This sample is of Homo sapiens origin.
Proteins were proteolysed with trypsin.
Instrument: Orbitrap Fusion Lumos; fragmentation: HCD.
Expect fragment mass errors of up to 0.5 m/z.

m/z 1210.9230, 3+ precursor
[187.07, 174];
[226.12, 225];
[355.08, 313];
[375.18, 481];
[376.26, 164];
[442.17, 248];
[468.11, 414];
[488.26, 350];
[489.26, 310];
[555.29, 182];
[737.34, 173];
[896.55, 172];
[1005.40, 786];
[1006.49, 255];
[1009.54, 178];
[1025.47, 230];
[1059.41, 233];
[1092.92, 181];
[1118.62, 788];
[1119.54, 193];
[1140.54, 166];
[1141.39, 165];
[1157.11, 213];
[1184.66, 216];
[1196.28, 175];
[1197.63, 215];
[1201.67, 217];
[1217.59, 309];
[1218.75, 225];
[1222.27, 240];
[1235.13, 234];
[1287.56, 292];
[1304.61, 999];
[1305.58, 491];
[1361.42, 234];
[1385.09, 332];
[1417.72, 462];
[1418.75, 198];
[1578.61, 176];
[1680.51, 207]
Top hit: FVQIC[Trioxidation]KEEDFMQLSPQELISVISNDSLNVEK
Confidence: very low
Observed mass: 3629.747 Da
Fragment matches: 375.18 = y3 or b3, 488.26 = b4, 489.26 = y4, 1005.40 = y9, 1006.49 = y9 iso1, 1025.47 = b8, 1118.62 = y10, 1119.54 = y10 iso1, 1140.54 = b9, 1217.59 = y11, 1218.75 = y11 iso1, 1287.56 = b10, 1304.61 = y12, 1305.58 = y12 iso1, 1417.72 = y13, 1418.75 = y13 iso1